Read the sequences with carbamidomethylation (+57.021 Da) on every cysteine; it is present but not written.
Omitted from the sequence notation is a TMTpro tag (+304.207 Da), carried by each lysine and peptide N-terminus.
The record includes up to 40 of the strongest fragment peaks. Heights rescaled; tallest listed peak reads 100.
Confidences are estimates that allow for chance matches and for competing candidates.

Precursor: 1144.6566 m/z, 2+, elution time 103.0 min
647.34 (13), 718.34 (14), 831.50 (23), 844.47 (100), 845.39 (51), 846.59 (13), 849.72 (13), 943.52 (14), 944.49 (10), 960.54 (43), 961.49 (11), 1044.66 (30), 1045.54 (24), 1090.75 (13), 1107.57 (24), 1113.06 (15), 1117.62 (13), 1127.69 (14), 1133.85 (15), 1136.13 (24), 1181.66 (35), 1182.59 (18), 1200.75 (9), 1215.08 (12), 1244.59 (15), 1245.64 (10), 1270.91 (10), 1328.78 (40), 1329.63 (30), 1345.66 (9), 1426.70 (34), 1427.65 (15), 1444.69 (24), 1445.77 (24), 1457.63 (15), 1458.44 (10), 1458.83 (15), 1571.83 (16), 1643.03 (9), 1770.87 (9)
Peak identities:
b(3): 647.34
b(4): 718.34
b(5): 831.50
y(7): 844.47
y(7) isotope: 845.39
y(8) or b(6)-17: 943.52
b(6): 960.54
b(6) isotope: 961.49
y(9): 1044.66
y(9) isotope: 1045.54
b(7): 1107.57
y(10): 1181.66
y(10) isotope: 1182.59
b(8): 1244.59
b(8) isotope: 1245.64
y(11): 1328.78
y(11) isotope: 1329.63
b(9): 1345.66
b(10)-18: 1426.70
b(10)-18 isotope: 1427.65
b(10): 1444.69
b(10) isotope: 1445.77
y(12): 1457.63
y(12) isotope: 1458.44
Candidate sequences:
1) TLQALEFHTVPFQLLAR | near certain
Molecular formula: C101[13C]7H171N25[15N]2O27; Precursor mass error: -1.2 ppm; Intensity explained: 75%; Cleavages seen: 8 of 16; Measured neutral mass: 2287.299 Da; Residues whose order the peaks leave open: T1-Q3, P11-R17

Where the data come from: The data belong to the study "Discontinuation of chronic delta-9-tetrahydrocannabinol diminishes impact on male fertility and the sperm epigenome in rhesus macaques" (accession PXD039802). Species sampled: Macaca mulatta. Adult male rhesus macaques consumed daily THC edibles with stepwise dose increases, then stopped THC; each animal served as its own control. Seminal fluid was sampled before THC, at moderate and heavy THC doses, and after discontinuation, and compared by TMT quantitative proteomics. Sample conditions: run type: fraction series; material: seminal fluid; mixed conditions: pre-THC, moderate THC, heavy THC and post-discontinuation samples plus pooled reference. Enzyme used for proteolysis: trypsin. Spectrometer: Orbitrap Fusion. Fragment masses are of low resolution, good to about 0.5 m/z.